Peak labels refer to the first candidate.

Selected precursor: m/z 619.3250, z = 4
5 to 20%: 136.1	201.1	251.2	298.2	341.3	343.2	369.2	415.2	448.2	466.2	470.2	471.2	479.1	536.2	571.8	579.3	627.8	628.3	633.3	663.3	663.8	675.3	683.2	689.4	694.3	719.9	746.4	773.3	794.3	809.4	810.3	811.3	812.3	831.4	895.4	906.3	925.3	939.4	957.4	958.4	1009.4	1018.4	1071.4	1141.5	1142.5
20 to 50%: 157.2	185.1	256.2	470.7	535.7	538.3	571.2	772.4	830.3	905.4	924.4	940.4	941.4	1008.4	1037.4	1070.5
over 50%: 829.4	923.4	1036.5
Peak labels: 923.4: b_9; 829.4: y_7; 1036.5: b_10; 924.4: b_9 13C; 1037.4: b_10 13C; 940.4: y_8-NH3; 830.3: y_7 13C; 772.4: y_6; 535.7: y_9^2; 571.2: y_10^2; 1008.4: a_10; 538.3: y_4; 1070.5: y_9; 905.4: b_9-H2O; 941.4: y_8-NH3 13C; 628.3: y_11^2; 1141.5: y_10; 957.4: y_8; 663.3: y_12^2; 812.3: y_7-NH3; 466.2: b_4; 251.2: b_2; 939.4: y_8-H2O or y_18-H2O^2; 895.4: a_9; 1071.4: y_9 13C; 1018.4: b_10-H2O; 579.3: b_5; 773.3: y_6 13C; 415.2: y_7^2; 958.4: y_8 13C; 479.1: y_8^2; 809.4: b_7; 719.9: y_13^2; 675.3: y_5; 694.3: b_6; 1142.5: y_10 13C; 136.1: immonium Y; 448.2: b_4-H2O
Rank 1: LHSQLDDGGLLALAIQGPHNNYK
Estimated confidence: 0.99
PTMs: none; Calculated monoisotopic mass: 2473.2714 Da; Share of listed intensity explained: 70%; Backbone bonds with an ion: 16 of 22; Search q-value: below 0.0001; From protein: Methyltransferase type 12 (Tery_2156, Q113D4); Precursor neutral mass: 2473.271 Da

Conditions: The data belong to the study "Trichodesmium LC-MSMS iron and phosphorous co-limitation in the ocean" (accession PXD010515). The sample originates from Trichodesmium erythraeum IMS101. Experimental condition: strain: IMS101. Digested with trypsin. MS/MS acquired on Orbitrap Fusion. MS2 resolution: low (0.5 m/z tolerance).